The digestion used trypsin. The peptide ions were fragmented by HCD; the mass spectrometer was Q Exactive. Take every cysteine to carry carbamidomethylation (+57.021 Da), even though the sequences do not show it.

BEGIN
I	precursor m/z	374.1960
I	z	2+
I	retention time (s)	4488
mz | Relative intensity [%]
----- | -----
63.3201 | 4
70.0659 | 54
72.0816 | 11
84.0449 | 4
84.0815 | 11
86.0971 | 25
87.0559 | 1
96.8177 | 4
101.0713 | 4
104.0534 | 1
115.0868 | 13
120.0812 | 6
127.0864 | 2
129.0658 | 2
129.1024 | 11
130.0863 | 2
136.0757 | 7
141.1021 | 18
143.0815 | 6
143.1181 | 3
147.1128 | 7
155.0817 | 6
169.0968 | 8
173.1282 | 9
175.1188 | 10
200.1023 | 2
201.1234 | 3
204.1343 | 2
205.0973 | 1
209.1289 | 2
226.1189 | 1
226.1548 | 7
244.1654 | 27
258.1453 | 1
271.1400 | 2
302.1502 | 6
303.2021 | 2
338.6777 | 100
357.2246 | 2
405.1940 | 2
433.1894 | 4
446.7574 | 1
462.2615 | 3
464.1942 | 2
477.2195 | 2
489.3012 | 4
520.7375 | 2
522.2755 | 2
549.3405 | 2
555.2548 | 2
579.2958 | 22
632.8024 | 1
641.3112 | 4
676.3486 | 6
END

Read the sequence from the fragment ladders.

Precursor record: m/z 374.1960 | charge 2+ | neutral mass 746.377 Da.

We read the y series from the C-terminus, starting from water plus a proton (19.018):
y1 147.1128: +128.0950 = K
y2 244.1654: +97.0526 = P
y4 522.2755: +278.1101 = a gap that fits D + Y, or F + M (order open)
y5 579.2958: +57.0203 = G
y6 676.3486: +97.0528 = P
MH+ - last y ion: 71.04 = A

b ions in order from the N-terminus, measured from a proton (1.007):
b2 169.0968: +168.0895 = a gap that fits A + P (order open)
b3 226.1189: +57.0221 = G

So far the sequence reads APG[278.1101]PK, with masses in place of the unread parts.

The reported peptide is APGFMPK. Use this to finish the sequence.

Gap 278.1101 -> FM (278.109)
The peptide's calculated mass is 746.379 Da.

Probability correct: 0.99
What each peak is:
338.6777  y6(2+)
70.0659  immonium P
244.1654  y2
579.2958  y5
141.1021  a2
84.0815  immonium K-NH3
129.1024  y1-H2O
169.0968  b2
147.1128  y1
226.1548  y2-H2O
155.0817  PG internal
302.1502  PGF internal
120.0812  immonium F
676.3486  y6
433.1894  PGFM internal
130.0863  y1-NH3
127.0864  PG-CO internal
522.2755  y4
104.0534  immonium M
205.0973  GF internal
226.1189  b3